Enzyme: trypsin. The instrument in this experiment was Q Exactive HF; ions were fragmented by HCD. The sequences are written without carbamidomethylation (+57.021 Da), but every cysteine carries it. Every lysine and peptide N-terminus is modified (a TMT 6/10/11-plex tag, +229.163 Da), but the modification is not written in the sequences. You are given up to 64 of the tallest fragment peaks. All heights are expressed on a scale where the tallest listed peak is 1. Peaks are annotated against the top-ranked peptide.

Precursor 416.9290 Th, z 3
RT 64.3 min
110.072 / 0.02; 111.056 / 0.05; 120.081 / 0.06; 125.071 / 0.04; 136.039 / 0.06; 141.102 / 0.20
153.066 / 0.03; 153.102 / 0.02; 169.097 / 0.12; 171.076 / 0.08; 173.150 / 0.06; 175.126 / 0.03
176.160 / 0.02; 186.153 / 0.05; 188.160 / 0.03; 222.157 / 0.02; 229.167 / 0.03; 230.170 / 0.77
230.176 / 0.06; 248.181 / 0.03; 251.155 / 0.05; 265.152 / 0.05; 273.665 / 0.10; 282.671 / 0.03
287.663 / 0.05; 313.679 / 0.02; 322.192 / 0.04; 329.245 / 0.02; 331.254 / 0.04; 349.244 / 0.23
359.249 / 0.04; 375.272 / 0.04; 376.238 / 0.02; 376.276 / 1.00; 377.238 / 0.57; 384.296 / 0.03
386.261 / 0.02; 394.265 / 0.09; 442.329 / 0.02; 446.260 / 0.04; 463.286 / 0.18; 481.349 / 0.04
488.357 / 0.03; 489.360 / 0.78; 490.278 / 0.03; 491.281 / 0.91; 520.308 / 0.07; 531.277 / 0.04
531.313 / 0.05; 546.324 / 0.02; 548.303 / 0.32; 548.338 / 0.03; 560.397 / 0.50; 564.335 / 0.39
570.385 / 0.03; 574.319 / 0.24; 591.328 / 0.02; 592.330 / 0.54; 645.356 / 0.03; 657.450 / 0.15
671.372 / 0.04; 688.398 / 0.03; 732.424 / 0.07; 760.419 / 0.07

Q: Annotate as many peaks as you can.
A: 376.28 (y(1)), 491.28 (b(2)), 489.36 (y(2)), 230.17 (intact tag), 377.24 (b(1)), 592.33 (b(3)), 560.40 (y(3)), 564.34 (a(3)), 574.32 (b(3)-H2O), 349.24 (a(1)), 141.10 (internal PA-CO), 463.29 (a(2)), 657.45 (y(4)), 169.10 (internal PA), 760.42 (b(5)), 732.42 (a(5)), 120.08 (immonium F), 671.37 (b(4)-H2O), 359.25 (y(1)-NH3)

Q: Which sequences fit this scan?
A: FNTPALK
Chance of being right: 99%

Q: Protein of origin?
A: Tyrosine--tRNA ligase, cytoplasmic (YARS1, P54577), residues 328 to 334.

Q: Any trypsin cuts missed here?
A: Zero.

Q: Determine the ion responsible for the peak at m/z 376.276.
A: Peak at m/z 376.276, assigned y(1): the last residue (K), charge 1+.

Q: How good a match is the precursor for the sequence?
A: The calculated m/z comes out at 416.9287, for an error of +0.7 ppm.